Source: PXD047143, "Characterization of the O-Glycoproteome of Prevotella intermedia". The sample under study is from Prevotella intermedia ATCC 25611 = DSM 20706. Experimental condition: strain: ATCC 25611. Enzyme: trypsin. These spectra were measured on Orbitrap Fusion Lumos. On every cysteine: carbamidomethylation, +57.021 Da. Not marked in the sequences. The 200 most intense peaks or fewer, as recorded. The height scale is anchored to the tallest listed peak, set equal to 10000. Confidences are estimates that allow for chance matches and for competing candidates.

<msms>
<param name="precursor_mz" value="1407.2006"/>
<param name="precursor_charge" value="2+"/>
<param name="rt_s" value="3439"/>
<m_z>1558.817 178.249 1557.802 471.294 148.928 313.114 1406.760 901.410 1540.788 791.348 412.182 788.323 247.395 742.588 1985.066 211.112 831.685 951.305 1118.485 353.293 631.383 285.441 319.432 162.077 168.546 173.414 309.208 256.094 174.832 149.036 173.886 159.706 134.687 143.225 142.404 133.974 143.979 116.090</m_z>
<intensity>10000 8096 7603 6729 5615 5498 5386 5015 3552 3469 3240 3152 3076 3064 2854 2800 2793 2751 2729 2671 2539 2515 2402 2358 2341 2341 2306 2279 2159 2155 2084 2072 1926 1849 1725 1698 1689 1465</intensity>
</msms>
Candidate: (+26)-NDGVTM(ox)QIGQAVPGFNEALLNMPVGAK
Match confidence: low, 40%
Alternative assignments: something else (low, 60%)
Observed mass: 2812.387 Da
Peak labels: {"256.094": "b2+", "313.114": "b3+", "412.182": "b4+", "471.294": "y5+", "788.323": "b7+", "901.410": "b8+", "1540.788": "y15-NH3+", "1557.802": "y15+", "1558.817": "y15+ iso1"}